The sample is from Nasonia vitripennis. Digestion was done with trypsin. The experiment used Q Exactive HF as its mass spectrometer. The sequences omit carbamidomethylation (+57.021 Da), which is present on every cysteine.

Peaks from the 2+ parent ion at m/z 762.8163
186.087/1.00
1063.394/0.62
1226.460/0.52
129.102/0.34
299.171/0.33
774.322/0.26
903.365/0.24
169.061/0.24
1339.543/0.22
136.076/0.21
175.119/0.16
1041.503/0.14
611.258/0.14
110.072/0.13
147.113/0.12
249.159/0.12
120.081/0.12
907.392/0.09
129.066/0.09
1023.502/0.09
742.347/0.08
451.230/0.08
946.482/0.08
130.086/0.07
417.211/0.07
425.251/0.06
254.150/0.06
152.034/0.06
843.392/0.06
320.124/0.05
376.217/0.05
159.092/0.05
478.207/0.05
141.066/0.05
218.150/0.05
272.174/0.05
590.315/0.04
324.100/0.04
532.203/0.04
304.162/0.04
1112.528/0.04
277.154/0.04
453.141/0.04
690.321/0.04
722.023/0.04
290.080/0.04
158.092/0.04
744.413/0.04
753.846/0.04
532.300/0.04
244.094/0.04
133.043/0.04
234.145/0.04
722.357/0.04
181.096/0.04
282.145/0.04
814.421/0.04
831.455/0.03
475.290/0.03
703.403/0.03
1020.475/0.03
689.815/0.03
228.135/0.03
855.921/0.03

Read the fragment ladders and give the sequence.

Taking the precursor at m/z 762.8163 with its charge of 2+, we get a neutral mass of 1523.618 Da.

Series: y; read from: C-terminus; start: water plus a proton (19.018):
y1 175.119: +156.101 = R
y2 304.162: +129.043 = E
y3 451.230: +147.068 = F
y4 611.258: +160.028 = C(+57.02)
y5 774.322: +163.064 = Y
y6 903.365: +129.043 = E
y7 1063.394: +160.029 = C(+57.02)
y8 1226.460: +163.066 = Y
y9 1339.543: +113.083 = L/I
How far from the last y ion to MH+? 185.08 = a gap that fits A + N, or G + Q (order open)

We read the b series from the N-terminus, starting from a proton (1.007):
b2 186.087: +185.080 = a gap that fits A + N, or G + Q (order open)
b3 299.171: +113.084 = L/I

Result: [185.080 Da]LYCEYCFER, incomplete where a mass is shown. Any L could be I.

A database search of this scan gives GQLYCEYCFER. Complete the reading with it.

The gap of 185.080 is GQ, calculated 185.080.
The whole peptide comes to 1523.617 Da, against 1523.618 measured.

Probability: 99%
Peak identities: 120.081 Imm-F; 133.043 Imm-C(cam); 136.076 Imm-Y; 158.092 a2; 169.061 b2-NH3; 175.119 y1; 186.087 b2; 249.159 internal-LY-CO; 277.154 internal-LY; 282.145 b3-NH3; 290.080 internal-CE; 299.171 b3; 304.162 y2; 324.100 internal-YC; 451.230 y3; 453.141 internal-YCE; 532.203 y7^2; 611.258 y4; 774.322 y5; 903.365 y6; 1063.394 y7; 1226.460 y8; 1339.543 y9
Likely interfering peptide: KKHQEVVVDFQDQIDQLSK (3+, m/z 762.07): 147.113 y1; 234.145 y2; 475.290 y4; 590.315 y5; 703.403 y6; 831.455 y7; 946.482 y8